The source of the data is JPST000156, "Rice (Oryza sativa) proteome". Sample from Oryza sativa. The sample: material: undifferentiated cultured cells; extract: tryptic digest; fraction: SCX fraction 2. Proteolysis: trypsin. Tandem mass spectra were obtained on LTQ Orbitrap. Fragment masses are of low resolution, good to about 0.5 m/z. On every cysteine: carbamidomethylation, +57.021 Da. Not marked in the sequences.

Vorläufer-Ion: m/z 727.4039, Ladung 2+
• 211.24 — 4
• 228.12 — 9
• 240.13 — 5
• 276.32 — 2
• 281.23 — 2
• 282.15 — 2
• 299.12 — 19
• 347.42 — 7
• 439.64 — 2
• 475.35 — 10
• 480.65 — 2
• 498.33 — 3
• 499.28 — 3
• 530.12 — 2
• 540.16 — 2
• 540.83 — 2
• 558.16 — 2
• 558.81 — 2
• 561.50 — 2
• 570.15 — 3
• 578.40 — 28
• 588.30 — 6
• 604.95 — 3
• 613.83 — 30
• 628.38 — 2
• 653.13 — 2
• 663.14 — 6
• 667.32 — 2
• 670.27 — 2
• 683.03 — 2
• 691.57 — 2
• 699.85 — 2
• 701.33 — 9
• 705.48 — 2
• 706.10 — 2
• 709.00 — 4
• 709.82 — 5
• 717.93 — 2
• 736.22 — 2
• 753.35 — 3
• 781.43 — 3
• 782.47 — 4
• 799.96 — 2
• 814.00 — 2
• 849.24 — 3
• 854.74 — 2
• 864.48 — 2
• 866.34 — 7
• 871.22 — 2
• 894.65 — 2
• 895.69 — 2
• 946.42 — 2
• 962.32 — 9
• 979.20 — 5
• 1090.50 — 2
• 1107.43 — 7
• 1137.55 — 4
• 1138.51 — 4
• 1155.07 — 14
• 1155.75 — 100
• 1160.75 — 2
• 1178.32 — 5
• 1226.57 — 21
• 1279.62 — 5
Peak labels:
475.35: y4
588.30: y5
701.33: y6
1155.75: y10
578.40: y10^2+
1226.57: y11
613.83: y11^2+
228.12: b2
299.12: b3
753.35: b7
866.34: b8
1107.43: b10
1279.62: b12
1137.55: y10-18
1138.51: y10-17
281.23: b3-18
282.15: b3-17
849.24: b8-17
962.32: b9-17
1160.75: b11-18
Putative IDs: {"NLAPEDILLQATR": 0.99}
Chemical formula: C63H108N18O21
Intensity explained: 68%